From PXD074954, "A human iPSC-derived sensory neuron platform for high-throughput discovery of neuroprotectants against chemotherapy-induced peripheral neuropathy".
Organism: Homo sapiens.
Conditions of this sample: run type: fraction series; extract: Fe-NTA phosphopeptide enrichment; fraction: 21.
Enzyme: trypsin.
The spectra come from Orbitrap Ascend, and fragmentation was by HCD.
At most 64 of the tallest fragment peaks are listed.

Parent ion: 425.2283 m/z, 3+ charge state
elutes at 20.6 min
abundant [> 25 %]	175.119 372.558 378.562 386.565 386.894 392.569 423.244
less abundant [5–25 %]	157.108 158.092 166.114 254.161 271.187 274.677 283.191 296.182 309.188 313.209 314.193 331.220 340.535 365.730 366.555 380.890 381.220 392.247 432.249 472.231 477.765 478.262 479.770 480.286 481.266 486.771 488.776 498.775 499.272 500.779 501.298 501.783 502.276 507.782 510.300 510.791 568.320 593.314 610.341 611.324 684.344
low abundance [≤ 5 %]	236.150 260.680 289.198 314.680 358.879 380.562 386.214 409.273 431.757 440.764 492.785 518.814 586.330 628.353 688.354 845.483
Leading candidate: (tmtpro)-SRS(ph)LDRR
Match probability: 99%
Close rivals: none
PTMs: a TMTpro tag on the N-terminus and phosphorylation on S3
Chemical formula: C42[13C]7H90N17[15N]2O18P
Calculated monoisotopic mass: 1272.6624 Da
Precursor neutral mass: 1272.663 Da
Residues the ladder does not order: S3-D5
Peak identities:
m/z 157.108: y1-H2O
m/z 158.092: y1-NH3
m/z 166.114: y2 2+
m/z 175.119: y1
m/z 274.677: b2 2+
m/z 309.188: b3-H3PO4 2+
m/z 313.209: y2-H2O
m/z 314.193: y2-NH3
m/z 314.680: y5-H3PO4 2+
m/z 331.220: y2
m/z 365.730: b4-H3PO4 2+
m/z 392.247: b1
m/z 392.569: parent-H3PO4 3+
m/z 423.244: b5-H3PO4 2+
m/z 472.231: b5 2+
m/z 501.298: b6-H3PO4 2+
m/z 628.353: y5-H3PO4
m/z 845.483: b5-H3PO4